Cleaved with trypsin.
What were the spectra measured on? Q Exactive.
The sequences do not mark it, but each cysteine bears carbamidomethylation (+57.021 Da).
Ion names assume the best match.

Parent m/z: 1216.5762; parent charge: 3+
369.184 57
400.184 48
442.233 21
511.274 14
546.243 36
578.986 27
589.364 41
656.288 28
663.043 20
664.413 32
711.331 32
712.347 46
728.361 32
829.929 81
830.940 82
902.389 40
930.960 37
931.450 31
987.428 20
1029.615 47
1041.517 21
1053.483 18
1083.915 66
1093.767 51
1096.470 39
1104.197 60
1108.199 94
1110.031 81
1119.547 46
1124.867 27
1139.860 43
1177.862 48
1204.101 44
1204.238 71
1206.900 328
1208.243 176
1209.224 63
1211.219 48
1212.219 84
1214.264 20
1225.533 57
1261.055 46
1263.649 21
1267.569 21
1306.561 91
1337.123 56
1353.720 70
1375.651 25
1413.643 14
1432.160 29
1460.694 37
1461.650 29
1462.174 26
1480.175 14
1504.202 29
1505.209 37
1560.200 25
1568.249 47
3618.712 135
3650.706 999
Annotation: nothing assigned
Rank 1: unidentified
Neutral mass: 3646.707 Da